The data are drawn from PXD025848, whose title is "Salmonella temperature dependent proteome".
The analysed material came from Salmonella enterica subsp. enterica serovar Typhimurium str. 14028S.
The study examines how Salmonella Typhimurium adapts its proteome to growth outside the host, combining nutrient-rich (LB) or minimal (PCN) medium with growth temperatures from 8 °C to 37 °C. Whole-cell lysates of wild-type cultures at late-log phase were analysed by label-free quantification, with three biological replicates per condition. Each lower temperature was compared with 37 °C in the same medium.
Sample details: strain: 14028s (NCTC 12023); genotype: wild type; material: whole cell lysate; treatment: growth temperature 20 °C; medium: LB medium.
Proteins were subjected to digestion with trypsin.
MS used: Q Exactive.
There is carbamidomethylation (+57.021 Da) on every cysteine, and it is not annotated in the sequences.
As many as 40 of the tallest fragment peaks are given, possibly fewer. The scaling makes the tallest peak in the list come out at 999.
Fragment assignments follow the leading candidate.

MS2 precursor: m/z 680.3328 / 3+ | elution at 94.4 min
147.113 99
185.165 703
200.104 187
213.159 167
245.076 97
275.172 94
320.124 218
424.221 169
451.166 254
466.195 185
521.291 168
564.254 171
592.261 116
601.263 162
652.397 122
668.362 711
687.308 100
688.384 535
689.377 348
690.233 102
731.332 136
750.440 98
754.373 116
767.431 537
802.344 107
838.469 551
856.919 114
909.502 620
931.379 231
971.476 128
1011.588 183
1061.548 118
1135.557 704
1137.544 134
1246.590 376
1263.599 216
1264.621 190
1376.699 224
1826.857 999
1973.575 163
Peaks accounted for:
147.11,y1 +K
521.29,y5
668.36,y6 +F
767.43,y7 +V
838.47,y8 +A
909.50,y9 +A
687.31,b6
802.34,b7 +D
931.38,b8 +E
424.22,b4-NH3
Shortlist:
  QIAQMDDEAQAAVFSSTVK: 0.99
Calculated mass: 2037.9677 Da | Matched intensity: 31% | Bonds covered: 9 of 18 | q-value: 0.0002 | Neutral mass: 2037.977 Da | Residues whose order the peaks leave open: Q1-D6, A9-Q10, S15-V18